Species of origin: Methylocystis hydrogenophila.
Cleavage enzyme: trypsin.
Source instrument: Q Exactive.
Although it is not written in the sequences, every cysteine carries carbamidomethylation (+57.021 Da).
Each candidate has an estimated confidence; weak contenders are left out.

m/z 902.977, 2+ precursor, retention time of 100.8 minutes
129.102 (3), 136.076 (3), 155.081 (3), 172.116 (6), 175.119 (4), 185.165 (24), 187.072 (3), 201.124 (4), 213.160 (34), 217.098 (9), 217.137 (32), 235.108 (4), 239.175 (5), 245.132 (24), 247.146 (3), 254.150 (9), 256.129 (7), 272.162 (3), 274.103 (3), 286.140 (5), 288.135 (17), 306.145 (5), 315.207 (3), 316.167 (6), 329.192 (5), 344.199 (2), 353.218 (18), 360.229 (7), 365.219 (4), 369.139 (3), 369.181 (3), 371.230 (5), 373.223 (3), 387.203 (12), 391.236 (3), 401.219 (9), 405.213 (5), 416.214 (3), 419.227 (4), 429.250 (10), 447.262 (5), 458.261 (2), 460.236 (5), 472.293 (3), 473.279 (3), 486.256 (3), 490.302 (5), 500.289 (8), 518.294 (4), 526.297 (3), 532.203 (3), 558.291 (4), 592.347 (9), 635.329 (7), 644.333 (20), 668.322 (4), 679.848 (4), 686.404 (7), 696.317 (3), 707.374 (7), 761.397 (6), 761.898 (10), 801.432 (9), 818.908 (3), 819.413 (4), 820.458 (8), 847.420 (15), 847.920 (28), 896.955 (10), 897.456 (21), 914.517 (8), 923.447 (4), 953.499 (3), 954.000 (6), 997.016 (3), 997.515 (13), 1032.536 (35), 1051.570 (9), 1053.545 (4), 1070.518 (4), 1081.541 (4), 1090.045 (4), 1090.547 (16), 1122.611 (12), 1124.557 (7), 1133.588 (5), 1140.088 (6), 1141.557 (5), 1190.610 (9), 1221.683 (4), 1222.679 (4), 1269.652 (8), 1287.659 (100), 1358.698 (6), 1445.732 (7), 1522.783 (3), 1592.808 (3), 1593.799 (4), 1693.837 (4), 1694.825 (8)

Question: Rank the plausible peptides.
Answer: IVFSAPGTPDIDNLFAK
Estimated probability: 99%
Runners-up: none in contention

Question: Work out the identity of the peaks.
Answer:
129.10 → y1-H2O
185.17 → a2
201.12 → y2-NH3
213.16 → b2
256.13 → internal SAP
288.14 → internal FSA-H2O
306.15 → internal FSA
360.23 → b3
365.22 → y3
405.21 → internal VFSA
429.25 → b4-H2O
447.26 → b4
490.30 → a5
500.29 → b5-H2O
518.29 → b5
558.29 → y10-H2O^2
592.35 → y5
635.33 → y12-H2O^2
644.33 → y12^2
668.32 → internal PDIDNL
679.85 → y13^2
707.37 → y6
820.46 → y7
1032.54 → y9
1133.59 → y10
1190.61 → y11
1269.65 → y12-H2O
1287.66 → y12
1358.70 → y13
1445.73 → y14
1592.81 → y15
1593.80 → y15 13C

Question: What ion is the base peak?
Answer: The peak at m/z 1287.659 is assigned to y12, which represents the last 12 residues (PGTPDIDNLFAK), charge 1+.